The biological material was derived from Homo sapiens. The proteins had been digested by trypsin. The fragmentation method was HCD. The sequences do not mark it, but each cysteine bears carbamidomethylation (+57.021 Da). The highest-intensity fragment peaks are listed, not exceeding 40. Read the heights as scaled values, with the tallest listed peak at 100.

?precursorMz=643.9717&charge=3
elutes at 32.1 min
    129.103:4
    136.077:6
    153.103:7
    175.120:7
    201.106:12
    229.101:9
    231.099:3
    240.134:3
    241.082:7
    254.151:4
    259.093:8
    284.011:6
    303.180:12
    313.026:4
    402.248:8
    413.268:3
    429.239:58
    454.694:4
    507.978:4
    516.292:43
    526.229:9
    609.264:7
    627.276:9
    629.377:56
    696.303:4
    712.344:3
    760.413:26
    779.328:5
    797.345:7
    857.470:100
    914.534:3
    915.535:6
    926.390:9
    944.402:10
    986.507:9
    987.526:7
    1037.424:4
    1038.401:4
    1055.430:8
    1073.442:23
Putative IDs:
* (pyro)-QKNGDTSTEEPMLNVQR, very high, 99%
PTMs: cyclisation to pyroglutamate on the N-terminus; Chemical formula: C78H128N24O31S; Theoretical neutral mass: 1928.8898 Da; Error: +1.8 ppm; Share of listed intensity explained: 86%; Bond coverage: 11 of 16; From protein: Small ribosomal subunit protein mS34 (MRPS34, P82930); Taxon: Homo sapiens; Measured neutral mass: 1928.893 Da; Stretches of unproven order: Q1-K2, N3-D5, S7-E9
Fragment matches: 175.120 (y1 +R), 303.180 (y2 +Q), 402.248 (y3 +V), 516.292 (y4 +N), 629.377 (y5 +L), 760.413 (y6 +M), 857.470 (y7 +P), 429.239 (y7^2), 986.507 (y8 +E), 240.134 (b2 +(pyro)-QK), 526.229 (b5 +NGD), 627.276 (b6 +T), 944.402 (b9 +STE), 1073.442 (b10 +E), 609.264 (b6-18), 696.303 (b7-18), 797.345 (b8-18), 926.390 (b9-18), 1055.430 (b10-18), 201.106 (int PM-28), 229.101 (int PM), 231.099 (int TE), 241.082 (int EE-18), 259.093 (int EE)